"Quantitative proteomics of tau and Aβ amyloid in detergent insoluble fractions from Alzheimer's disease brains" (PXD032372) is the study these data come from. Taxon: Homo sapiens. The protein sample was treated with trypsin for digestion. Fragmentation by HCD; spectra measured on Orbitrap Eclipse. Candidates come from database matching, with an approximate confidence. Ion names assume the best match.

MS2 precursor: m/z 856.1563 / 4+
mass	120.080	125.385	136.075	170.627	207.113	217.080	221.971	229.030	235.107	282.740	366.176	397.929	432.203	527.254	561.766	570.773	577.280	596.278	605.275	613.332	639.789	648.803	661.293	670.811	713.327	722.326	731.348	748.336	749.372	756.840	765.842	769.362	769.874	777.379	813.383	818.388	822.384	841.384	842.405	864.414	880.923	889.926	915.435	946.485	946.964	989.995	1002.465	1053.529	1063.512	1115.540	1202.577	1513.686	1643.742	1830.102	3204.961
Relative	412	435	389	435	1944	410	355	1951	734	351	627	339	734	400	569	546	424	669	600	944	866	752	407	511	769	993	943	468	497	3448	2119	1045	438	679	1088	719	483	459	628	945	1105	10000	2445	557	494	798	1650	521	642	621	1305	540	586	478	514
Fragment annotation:
y17^2: 889.926
b15-18^2: 756.840
y8: 915.435
b15^2: 765.842
a2: 207.113
y9: 1002.465
y11: 1202.577
y17-18^2: 880.923
b16-18^2: 813.383
y14^2: 769.362
b14^2: 722.326
y6: 731.348
y19^2: 989.995
y6-18: 713.327
b13-18^2: 648.803
b2: 235.107
y3: 432.203
y7: 818.388
y6^2: 366.176
y10: 1115.540
b12-18^2: 605.275
b16: 1643.742
b11-18^2: 561.766
y18^2: 946.485
b11^2: 570.773
b10: 1053.529
b16^2: 822.384
F immonium: 120.080
internal SE: 217.080
b10^2: 527.254
Plausible peptides: {"SFSSGLHHSLSSSESLPGSPTHSLSPSPTTPC[+57.0215]R": 0.90}
Formula: C144H225N43O52S
Calculated mass: 3420.6004 Da
Precursor mass error: -1.3 ppm
Bond coverage: 14 of 32
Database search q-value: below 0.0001
From protein: Microtubule-associated serine/threonine-protein kinase 3 (MAST3, O60307)
Residues: 1091-1123
Measured neutral mass: 3420.596 Da